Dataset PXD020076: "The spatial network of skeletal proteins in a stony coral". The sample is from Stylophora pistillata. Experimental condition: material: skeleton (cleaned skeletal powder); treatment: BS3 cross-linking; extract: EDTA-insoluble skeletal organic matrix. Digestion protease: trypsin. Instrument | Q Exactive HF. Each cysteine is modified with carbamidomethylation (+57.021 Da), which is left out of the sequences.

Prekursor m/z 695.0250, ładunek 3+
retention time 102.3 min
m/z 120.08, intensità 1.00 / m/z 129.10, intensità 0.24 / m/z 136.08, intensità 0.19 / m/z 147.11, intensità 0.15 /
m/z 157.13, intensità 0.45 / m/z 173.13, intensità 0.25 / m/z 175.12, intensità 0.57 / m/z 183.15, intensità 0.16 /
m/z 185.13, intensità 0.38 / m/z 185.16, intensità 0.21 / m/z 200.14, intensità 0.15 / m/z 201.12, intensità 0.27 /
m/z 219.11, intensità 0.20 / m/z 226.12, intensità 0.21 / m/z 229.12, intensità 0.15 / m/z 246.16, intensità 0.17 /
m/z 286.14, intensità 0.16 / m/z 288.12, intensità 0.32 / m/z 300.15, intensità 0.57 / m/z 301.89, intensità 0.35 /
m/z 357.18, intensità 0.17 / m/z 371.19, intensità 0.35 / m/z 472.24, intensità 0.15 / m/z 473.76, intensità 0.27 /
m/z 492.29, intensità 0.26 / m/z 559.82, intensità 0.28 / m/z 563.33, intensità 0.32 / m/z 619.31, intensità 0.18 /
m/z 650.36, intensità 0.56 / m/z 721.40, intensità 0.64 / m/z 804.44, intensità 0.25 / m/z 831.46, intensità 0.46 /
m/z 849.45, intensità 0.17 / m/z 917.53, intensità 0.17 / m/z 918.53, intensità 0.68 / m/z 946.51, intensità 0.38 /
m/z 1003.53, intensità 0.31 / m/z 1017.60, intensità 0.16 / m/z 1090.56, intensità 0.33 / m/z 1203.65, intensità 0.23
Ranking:
#1 ATDLAFVFGASGPQASAVFAR | confident, 99%
PTMs: none
Calculated monoisotopic mass: 2082.0534 Da
Precursor error: -0.1 ppm
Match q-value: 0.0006
Taxon: Stylophora pistillata
Measured neutral mass: 2082.053 Da
Stretches of unproven order: A1-D3, L4-A5, V7-A10, V18-F19
What each peak is:
m/z 175.12: y1
m/z 246.16: y2
m/z 492.29: y4
m/z 563.33: y5
m/z 650.36: y6
m/z 721.40: y7
m/z 849.45: y8
m/z 946.51: y9
m/z 473.76: y9^2
m/z 1003.53: y10
m/z 1090.56: y11
m/z 288.12: b3
m/z 472.24: b5
m/z 619.31: b6
m/z 201.12: internal DL-CO
m/z 219.11: internal AF
m/z 226.12: internal PQ
m/z 229.12: internal DL
m/z 120.08: immonium F
Apparently also in the isolation window: ALDAVIESVTGALK/2 at m/z 693.90, with y1 147.11, b2 185.13, b3 300.15, b4 371.19, y8 804.44, y9 917.53